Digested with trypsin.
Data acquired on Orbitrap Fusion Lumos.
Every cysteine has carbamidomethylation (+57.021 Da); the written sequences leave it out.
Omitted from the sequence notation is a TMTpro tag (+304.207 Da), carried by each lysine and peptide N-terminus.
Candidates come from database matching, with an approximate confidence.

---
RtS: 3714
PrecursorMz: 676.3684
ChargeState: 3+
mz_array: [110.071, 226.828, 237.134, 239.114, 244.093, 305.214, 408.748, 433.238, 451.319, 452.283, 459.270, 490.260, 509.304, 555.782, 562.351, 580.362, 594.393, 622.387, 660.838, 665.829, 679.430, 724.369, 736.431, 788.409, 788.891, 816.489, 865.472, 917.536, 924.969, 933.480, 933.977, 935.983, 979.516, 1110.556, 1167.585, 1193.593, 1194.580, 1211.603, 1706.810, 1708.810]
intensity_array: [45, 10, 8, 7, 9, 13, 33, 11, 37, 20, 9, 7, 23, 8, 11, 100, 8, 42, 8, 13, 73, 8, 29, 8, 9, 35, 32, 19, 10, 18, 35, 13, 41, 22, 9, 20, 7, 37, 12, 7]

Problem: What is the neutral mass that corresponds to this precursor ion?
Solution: 2026.083 Da. Working: subtract the proton mass 1.00728 from the m/z, then multiply by 3.

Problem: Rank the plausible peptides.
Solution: FGINENMTHVEK (confidence 99%)

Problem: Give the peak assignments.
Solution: 451.319 y1 | 580.362 y2 | 679.430 y3 | 816.489 y4 | 408.748 y4^2 | 917.536 y5 | 459.270 y5^2 | 788.409 y11^2 | 452.283 b1 | 509.304 b2 | 622.387 b3 | 736.431 b4 | 865.472 b5 | 979.516 b6 | 1110.556 b7 | 1211.603 b8 | 724.369 b10^2 | 788.891 b11^2 | 562.351 y2-H2O | 1193.593 b8-H2O | 1194.580 b8-NH3 | 665.829 b9-H2O^2 | 594.393 a3 | 237.134 internal-HV | 239.114 internal-TH | 244.093 internal-NE | 110.071 imm(H) | 305.214 intact tag

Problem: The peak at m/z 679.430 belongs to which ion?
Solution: The peak at m/z 679.430 comes from y3, that is, the last 3 residues (VEK), charge 1+.

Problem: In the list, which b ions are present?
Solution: b1, b2, b3, b4, b5, b6, b7, b8, b10 and b11.